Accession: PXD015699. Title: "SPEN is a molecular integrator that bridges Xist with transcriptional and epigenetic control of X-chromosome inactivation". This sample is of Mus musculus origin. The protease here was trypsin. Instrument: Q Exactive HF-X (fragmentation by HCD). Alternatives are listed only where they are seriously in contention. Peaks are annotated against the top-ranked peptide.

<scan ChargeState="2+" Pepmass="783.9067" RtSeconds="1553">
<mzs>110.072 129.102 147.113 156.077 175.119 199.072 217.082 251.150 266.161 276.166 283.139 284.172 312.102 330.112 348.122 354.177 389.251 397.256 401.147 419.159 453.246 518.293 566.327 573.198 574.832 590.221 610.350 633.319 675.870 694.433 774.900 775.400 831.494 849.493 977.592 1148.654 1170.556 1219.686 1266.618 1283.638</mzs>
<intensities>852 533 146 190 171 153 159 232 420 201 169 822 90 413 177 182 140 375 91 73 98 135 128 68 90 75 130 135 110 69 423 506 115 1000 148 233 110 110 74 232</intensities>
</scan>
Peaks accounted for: H immonium = 110.07; y1-18 = 129.10; y1 = 147.11; b2-18 = 199.07; b2 = 217.08; internal LH = 251.15; y2-18 = 266.16; internal PAN = 283.14; y2 = 284.17; b3-18 = 330.11; b3 = 348.12; internal PANA = 354.18; y3 = 397.26; b4-18 = 401.15; b4 = 419.16; internal PANAV = 453.25; internal PANAVL = 566.33; b6-17 = 573.20; y11^2 = 574.83; b6 = 590.22; y12^2 = 610.35; b13-18^2 = 633.32; y13^2 = 675.87; prec-18^2 = 774.90; prec-17^2 = 775.40; y8 = 849.49; y9 = 977.59; y11 = 1148.65; b12 = 1170.56; y12 = 1219.69; b13-17 = 1266.62; b13 = 1283.64
Top candidate: ESMAGNKPANAVLHK
Reliability: very strong, 99%
Runners-up: nothing close
Modified residues: none
Monoisotopic mass: 1565.7984 Da
Precursor mass error: +0.3 ppm
Share of listed intensity explained: 88%
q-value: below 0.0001
Neutral mass: 1565.799 Da